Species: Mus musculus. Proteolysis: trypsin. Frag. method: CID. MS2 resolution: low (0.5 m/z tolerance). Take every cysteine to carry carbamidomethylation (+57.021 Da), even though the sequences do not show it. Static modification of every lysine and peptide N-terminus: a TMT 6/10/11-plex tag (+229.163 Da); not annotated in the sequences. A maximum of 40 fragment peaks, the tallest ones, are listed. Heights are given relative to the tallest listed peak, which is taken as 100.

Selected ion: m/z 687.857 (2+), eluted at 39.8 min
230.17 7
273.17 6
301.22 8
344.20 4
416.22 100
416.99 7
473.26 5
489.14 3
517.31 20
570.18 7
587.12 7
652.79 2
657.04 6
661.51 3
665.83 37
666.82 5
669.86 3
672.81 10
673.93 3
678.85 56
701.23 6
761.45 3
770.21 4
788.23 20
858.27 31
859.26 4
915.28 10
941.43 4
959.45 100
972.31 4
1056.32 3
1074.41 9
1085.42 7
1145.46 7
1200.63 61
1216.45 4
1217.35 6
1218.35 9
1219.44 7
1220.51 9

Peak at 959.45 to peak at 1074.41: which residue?
The residue matching the gap of 114.96 is aspartate (D), residue mass 115.03.

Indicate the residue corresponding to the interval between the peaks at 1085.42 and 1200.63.
Spacing 115.21 -> aspartate (D), residue mass 115.03.

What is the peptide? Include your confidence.
ADTPSSPSIDR
Conf.: almost certain
Alternative assignments: none

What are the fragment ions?
587.12 y5, 761.45 y7, 858.27 y8, 959.45 y9, 1074.41 y10, 301.22 b1, 416.22 b2, 517.31 b3, 701.23 b5, 788.23 b6, 972.31 b8, 1085.42 b9, 1200.63 b10, 473.26 y4-NH3, 570.18 y5-NH3, 941.43 y9-H2O, 1056.32 y10-H2O, 770.21 b6-H2O, 489.14 a3, 678.85 precursor-H2O++, 859.26 y8 iso1